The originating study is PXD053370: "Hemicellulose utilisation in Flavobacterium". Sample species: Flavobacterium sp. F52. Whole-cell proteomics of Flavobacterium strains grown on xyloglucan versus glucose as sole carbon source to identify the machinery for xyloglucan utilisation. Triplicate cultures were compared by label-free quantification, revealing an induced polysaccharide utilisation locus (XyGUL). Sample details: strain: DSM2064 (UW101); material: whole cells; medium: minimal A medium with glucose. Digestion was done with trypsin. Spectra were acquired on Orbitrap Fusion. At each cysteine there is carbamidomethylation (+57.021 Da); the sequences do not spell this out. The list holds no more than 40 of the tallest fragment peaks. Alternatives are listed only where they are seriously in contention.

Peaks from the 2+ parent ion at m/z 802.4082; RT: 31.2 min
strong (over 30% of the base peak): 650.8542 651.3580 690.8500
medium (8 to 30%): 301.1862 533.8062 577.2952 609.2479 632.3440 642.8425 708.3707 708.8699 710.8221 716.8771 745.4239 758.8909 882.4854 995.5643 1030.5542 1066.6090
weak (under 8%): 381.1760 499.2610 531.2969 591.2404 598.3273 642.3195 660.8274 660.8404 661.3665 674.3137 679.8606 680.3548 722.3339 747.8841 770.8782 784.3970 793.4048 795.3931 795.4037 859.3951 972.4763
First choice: STGYEALHITVMGPK [99%]
Chemical formula: C71H114N18O22S
Theoretical neutral mass: 1602.8076 Da
Error: -3.6 ppm
Intensity explained: 36%
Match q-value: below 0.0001
Assigned peaks: y3 +GPK at 301.1862 | y5 +VM at 531.2969 | y6 +T at 632.3440 | y7 +I at 745.4239 | y8 +H at 882.4854 | y9 +L at 995.5643 | y10 +A at 1066.6090 | y10²⁺ at 533.8062 | y11²⁺ +E at 598.3273 | y12²⁺ +Y at 679.8606 | y13²⁺ +G at 708.3707 | y14²⁺ +T at 758.8909 | b6 at 609.2479 | b7 +L at 722.3339 | b8 +H at 859.3951 | b9 +I at 972.4763 | b6-H2O at 591.2404 | precursor-H2O²⁺ at 793.4048 | y13²⁺ 13C at 708.8699